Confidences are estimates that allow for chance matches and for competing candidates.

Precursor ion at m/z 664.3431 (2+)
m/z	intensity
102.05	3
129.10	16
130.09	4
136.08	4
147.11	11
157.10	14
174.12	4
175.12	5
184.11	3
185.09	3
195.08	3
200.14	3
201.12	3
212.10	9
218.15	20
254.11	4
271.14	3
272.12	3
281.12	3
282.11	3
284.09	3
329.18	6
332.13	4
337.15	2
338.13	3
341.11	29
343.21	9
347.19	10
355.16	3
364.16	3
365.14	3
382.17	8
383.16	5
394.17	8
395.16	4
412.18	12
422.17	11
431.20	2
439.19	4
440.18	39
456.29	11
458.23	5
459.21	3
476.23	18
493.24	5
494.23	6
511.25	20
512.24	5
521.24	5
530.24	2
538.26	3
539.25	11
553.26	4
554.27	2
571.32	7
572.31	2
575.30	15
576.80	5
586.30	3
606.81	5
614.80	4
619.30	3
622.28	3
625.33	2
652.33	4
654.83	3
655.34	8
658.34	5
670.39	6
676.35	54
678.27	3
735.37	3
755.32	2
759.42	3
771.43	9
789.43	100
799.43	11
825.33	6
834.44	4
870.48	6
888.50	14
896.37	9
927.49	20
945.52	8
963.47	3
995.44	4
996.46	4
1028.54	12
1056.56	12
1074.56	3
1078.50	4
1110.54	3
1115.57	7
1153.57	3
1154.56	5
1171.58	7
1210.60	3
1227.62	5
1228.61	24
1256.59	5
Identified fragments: y7 at 789.43; y6 at 676.35; b5 at 440.18; int. GN[-17.0265]EG at 341.11; y12 at 1228.61; a6 at 511.25; y2 at 218.15; y4 at 476.23; a2 at 129.10; y5 at 575.30; y8 at 888.50; b2 at 157.10; a5 at 412.18; y10-H2O at 1056.56; b6 at 539.25; y1 at 147.11; b5-H2O at 422.17; y3 at 347.19; y7-H2O at 771.43; p-H2O 2+ at 655.34; y9 at 945.52; y11 at 1171.58; y3-H2O at 329.18; y4-H2O at 458.23; y6-H2O at 658.34; b4 at 383.16; y11-NH3 at 1154.56; b6-H2O at 521.24; y1-NH3 at 130.09; b9-H2O at 834.44; y12 2+ at 614.80; b7 at 652.33; b3 at 254.11; b11 at 1110.54; immonium E at 102.05; b8-H2O at 735.37; y10 at 1074.56; y11 2+ at 586.30; b10-H2O at 963.47; y12-H2O at 1210.60; y2-H2O at 200.14; a4 at 355.16; y4-NH3 at 459.21; int. GN[-17.0265]E at 284.09; y11-H2O at 1153.57; y2-NH3 at 201.12
Possible identities: {"VGN[-17.0265]EGVITVEEAK": "likely, 75%", "something unlisted": "long shot, 25%"}
Neutral mass: 1326.672 Da

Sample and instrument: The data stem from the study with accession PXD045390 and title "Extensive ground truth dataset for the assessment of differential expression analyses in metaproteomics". enzyme=trypsin. The peptide ions were fragmented by HCD; the mass spectrometer was Orbitrap Exploris 480.